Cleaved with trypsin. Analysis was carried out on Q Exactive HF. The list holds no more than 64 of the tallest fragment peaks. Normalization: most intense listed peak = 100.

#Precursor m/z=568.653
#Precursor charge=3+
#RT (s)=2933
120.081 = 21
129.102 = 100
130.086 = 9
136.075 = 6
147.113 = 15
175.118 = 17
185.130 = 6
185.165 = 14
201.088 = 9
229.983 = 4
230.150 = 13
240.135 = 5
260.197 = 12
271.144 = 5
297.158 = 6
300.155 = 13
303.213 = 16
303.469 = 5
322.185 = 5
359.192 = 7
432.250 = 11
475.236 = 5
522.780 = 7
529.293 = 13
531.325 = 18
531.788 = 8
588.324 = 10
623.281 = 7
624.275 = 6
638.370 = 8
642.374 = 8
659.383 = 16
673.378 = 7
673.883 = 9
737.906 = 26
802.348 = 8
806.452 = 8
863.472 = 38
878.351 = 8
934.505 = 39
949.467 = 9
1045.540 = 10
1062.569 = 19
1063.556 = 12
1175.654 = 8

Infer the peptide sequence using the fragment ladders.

Given a precursor m/z of 568.653 and a charge of 3+, the neutral mass equals 1702.937 Da.

Start at 19.018 (water plus a proton) and follow the y series from the C-terminus:
y1 175.118: +156.100 = R
y2 303.213: +128.095 = K
y3 432.250: +129.037 = E
y4 531.325: +99.075 = V
y5 659.383: +128.058 = Q
y6 806.452: +147.069 = F
y7 863.472: +57.020 = G
y8 934.505: +71.033 = A
y9 1062.569: +128.064 = Q
y10 1175.654: +113.085 = L/I
Beyond the last y ion, up to the whole peptide (MH+): 528.29 = residues not identified by this step

Here is the b series, read from the N-terminus and starting from a proton (1.007):
b2 230.150: +229.143 = a gap that could be K + T
b3 359.192: +129.042 = E
b5 529.293: +170.101 = a gap that could be A + V, or G + L/I
b6 642.374: +113.081 = L/I

From these steps alone: [229.143 Da]E[170.101 Da]LQAGFQVEKR. Any L could be I.

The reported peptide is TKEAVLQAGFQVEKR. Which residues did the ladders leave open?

TK accounts for the 229.143 gap (calc. 229.143).
AV accounts for the 170.101 gap (calc. 170.106).
Its calculated mass is 1702.937 Da, and the precursor gives 1702.937.

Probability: 99%
Matched peaks:
ion	m/z
y1	175.118
y2	303.213
y3	432.250
y4	531.325
y5	659.383
y6	806.452
y7	863.472
y8	934.505
y9	1062.569
y9++	531.788
y10	1175.654
y10++	588.324
y12++	673.378
y13++	737.906
b2	230.150
b3	359.192
b5	529.293
b6	642.374
y9-NH3	1045.540
y9-H2O++	522.780
internal EA	201.088
internal EAV	300.155
F immonium	120.081
y12++ 13C	673.883